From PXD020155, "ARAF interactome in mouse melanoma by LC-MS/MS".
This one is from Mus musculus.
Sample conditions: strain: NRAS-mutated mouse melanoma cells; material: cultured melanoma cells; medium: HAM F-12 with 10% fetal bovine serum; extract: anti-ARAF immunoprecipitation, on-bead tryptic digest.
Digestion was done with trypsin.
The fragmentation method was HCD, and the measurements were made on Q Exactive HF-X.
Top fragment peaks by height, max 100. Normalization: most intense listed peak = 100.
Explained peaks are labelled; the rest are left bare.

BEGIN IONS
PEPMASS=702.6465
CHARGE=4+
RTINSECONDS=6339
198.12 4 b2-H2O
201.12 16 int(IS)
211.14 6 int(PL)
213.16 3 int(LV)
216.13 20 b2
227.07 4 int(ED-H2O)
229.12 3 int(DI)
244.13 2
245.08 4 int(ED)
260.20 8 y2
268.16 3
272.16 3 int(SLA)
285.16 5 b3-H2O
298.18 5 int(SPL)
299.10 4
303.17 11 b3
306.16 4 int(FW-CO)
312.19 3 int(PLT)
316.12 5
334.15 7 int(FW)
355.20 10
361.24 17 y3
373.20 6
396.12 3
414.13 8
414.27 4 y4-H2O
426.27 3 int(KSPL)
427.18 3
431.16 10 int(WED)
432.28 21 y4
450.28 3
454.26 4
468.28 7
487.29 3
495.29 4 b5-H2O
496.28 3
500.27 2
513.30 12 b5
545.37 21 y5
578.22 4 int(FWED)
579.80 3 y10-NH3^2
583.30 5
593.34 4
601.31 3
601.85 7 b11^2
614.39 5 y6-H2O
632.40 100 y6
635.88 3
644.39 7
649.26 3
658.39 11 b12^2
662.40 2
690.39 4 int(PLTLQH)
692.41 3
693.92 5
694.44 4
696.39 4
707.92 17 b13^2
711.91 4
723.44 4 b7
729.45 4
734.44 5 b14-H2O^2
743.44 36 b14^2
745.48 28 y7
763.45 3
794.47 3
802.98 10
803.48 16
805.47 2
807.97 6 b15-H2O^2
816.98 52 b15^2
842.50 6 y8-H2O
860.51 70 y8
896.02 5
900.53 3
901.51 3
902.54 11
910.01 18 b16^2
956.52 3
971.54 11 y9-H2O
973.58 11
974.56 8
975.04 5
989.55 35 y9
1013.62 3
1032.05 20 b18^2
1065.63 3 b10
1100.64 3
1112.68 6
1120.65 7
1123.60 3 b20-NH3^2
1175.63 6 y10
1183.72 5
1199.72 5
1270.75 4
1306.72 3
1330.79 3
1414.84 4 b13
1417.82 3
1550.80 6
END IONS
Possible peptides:
* SKSPLPLTLQHLVAFWEDISLATIK, 0.99
Monoisotopic mass: 2806.5633 Da
Error: -2.3 ppm
Cleavages seen: 18 of 24
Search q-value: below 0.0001
Protein: E3 ubiquitin-protein ligase MYCBP2 (Mycbp2, Q7TPH6)
Taxon: Mus musculus
Measured neutral mass: 2806.557 Da